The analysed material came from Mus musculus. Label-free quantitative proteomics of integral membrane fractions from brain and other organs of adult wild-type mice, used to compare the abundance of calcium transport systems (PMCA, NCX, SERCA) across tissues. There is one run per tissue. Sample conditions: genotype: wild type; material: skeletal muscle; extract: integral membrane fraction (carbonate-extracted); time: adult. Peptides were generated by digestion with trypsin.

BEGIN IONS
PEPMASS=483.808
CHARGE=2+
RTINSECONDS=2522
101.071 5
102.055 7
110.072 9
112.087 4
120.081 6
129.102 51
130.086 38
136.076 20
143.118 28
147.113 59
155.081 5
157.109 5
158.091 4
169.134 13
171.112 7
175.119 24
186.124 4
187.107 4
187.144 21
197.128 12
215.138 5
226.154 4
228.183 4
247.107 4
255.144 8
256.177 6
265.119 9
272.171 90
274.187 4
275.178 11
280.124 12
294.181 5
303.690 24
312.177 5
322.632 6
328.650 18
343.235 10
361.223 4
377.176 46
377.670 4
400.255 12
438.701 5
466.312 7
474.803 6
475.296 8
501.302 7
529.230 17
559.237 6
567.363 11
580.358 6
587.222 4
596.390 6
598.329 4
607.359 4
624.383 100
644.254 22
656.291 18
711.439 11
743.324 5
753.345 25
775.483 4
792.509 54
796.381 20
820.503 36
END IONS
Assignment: RVPLTGPVK (99%)
PTMs: none
Intensity explained: 53%
Bonds covered: 6 of 8
From protein: Sarcoplasmic/endoplasmic reticulum calcium ATPase 1 (Atp2a1, Q8R429)
Residues: 534-542
Measured neutral mass: 965.601 Da
Stretches of unproven order: R1-V2, P3-L4
Peak annotations: 112.087 imm. R-NH3, 129.102 y1-H2O, 130.086 y1-NH3, 147.113 y1, 155.081 int(GP), 169.134 int(VP-CO), 187.144 int(LT-CO), 197.128 int(VP), 215.138 int(LT), 228.183 a2, 256.177 b2, 275.178 b5-H2O 2+, 303.690 b6-H2O 2+, 343.235 y3, 361.223 b7 2+, 400.255 y4, 466.312 b4, 474.803 prec-H2O 2+, 475.296 prec-NH3 2+, 501.302 y5, 567.363 b5, 596.390 a6, 607.359 b6-NH3, 624.383 b6, 711.439 y7, 792.509 a8, 820.503 b8